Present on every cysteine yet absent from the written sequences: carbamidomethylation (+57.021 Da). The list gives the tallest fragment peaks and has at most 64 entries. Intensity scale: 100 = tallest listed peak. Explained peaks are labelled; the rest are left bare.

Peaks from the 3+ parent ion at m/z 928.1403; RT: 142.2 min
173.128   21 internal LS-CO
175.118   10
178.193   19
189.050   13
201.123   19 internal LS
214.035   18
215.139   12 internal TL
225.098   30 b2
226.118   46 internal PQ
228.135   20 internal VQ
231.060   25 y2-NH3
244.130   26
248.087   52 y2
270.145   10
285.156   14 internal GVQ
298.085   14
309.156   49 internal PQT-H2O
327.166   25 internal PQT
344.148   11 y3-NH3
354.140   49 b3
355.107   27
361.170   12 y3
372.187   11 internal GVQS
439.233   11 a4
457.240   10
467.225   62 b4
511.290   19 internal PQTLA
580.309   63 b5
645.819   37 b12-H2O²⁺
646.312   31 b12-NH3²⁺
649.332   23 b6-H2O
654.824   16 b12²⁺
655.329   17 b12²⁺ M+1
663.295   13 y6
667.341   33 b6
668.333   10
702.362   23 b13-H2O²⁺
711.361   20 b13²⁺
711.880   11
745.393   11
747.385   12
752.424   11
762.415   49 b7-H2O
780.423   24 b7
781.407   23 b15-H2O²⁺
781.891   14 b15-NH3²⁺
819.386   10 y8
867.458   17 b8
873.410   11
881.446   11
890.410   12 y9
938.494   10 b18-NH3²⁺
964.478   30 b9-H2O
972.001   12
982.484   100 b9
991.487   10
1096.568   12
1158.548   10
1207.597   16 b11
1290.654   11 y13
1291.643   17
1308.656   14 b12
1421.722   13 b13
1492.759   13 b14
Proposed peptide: SHEILSISDPQTLASVLTAGVQSSLND (prob. 0.99)
Modified residues: none
Precursor error: -1.5 ppm
Backbone bonds with an ion: 17 of 26
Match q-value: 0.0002
Neutral mass: 2781.399 Da

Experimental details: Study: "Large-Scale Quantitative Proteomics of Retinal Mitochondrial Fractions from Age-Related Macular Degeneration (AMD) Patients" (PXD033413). The origin of the sample is Homo sapiens. Sample details: material: retinal pigment epithelium, organelle-enriched fraction; clinical group: early AMD (Minnesota Grading System stage 2). The protease used was trypsin. The instrument used was Orbitrap Fusion Lumos.